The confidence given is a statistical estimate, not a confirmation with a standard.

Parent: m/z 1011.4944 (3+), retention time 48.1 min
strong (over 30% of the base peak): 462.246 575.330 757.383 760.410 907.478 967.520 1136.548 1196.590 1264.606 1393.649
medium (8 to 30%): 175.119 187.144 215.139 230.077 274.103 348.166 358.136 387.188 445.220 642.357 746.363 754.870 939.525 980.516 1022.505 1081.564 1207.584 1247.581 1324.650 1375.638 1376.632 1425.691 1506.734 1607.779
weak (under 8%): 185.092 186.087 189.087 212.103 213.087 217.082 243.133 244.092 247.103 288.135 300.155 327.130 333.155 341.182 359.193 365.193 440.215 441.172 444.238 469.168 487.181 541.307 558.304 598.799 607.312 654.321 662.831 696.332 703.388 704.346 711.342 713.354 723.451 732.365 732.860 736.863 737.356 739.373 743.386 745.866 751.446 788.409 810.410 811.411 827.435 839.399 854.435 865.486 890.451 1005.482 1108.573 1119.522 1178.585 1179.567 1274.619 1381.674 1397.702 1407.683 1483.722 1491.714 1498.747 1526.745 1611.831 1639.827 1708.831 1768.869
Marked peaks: 175.12 y1 | 365.19 y2 | 462.25 y3 | 575.33 y4 | 703.39 y5 | 760.41 y6 | 907.48 y7 | 1022.51 y8 | 1136.55 y9 | 1207.58 y10 | 1264.61 y11 | 1393.65 y12 | 1506.73 y13 | 1607.78 y14 | 1708.83 y15 | 217.08 b2 | 274.10 b3 | 387.19 b4 | 642.36 b6 | 757.38 b7 | 854.44 b8 | 967.52 b9 | 1081.56 b10 | 1196.59 b11 | 598.80 b11 2+ | 1324.65 b12 | 662.83 b12 2+ | 1425.69 b13 | 713.35 b13 2+ | 1526.75 b14 | 1639.83 b15 | 1768.87 b16 | 348.17 y2-NH3 | 444.24 y3-H2O | 445.22 y3-NH3 | 558.30 y4-NH3 | 743.39 y6-NH3 | 890.45 y7-NH3 | 1119.52 y9-NH3 | 1247.58 y11-NH3 | 1375.64 y12-H2O | 1376.63 y12-NH3 | 739.37 b7-H2O | 1178.59 b11-H2O | 1179.57 b11-NH3 | 654.32 b12-NH3 2+ | 1407.68 b13-H2O | 704.35 b13-H2O 2+ | 754.87 b14-H2O 2+ | 811.41 b15-H2O 2+ | 189.09 a2 | 359.19 a4 | 939.53 a9 | 1397.70 a13 | 1498.75 a14 | 1611.83 a15 | 1005.48 prec-H2O 3+ | 185.09 int DP-CO | 186.09 int AN | 187.14 int TL-CO | 213.09 int DP | 215.14 int TL | 230.08 int ND | 243.13 int LE | 244.09 int DQ | 288.14 int PW(kyn) | 300.16 int LEG | 333.16 int FGQ | 358.14 int NDQ | 440.22 int DPIN
Possible peptides:
1. TDGLVRDPINDQTTLEGANDFGQLPW(kyn)R (confidence 90%)
Calculated mass: 3031.4635 Da
Mass error: -0.7 ppm
Intensity explained: 88%
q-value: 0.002

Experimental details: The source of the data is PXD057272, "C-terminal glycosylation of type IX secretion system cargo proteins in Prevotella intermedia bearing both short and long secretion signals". The origin of the sample is Prevotella intermedia ATCC 25611 = DSM 20706. Sample details: strain: ATCC 25611; medium: brain-heart infusion and tryptic soy broth with hemin, vitamin K and cysteine; time: 24 h growth. Protease used: trypsin. These spectra were measured on Orbitrap Fusion Lumos.